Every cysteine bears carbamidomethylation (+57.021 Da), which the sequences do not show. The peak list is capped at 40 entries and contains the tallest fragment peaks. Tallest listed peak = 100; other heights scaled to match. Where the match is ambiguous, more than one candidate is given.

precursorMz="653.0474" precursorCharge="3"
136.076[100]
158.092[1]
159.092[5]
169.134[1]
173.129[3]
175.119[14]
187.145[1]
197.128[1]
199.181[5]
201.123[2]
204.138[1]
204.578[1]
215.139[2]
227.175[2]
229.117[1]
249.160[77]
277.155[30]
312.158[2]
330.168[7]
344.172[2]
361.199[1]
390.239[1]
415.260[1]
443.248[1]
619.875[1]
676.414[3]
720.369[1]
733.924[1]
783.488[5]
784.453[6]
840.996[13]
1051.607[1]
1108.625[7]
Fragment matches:
mz,ion
136.076,Imm-Y
158.092,y1-17
159.092,Imm-W
175.119,y1
187.145,int(LT-28)
197.128,int(LT-18)
199.181,int(LL-28)
201.123,int(DL-28)
215.139,int(LT)
227.175,int(LL)
229.117,int(DL)
249.160,a2
277.155,b2
312.158,int(LTD-18)
330.168,int(LTD)
344.172,y2-17
361.199,y2
390.239,b3
443.248,int(LLTD)
619.875,y10(2+)
676.414,y11(2+)
733.924,y12(2+)
783.488,y6
784.453,y13(2+)
840.996,y14(2+)
1051.607,y8-17
1108.625,y9-17
Peptide: YLLTDLIGERPLVIWR 0.99
Molecular formula: C93H149N23O23; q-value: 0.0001

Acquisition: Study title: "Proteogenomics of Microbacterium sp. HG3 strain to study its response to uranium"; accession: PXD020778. Species sampled: Microbacterium sp. Sample conditions: strain: HG3. Protein cleavage by trypsin. Spectra were acquired on Q Exactive HF.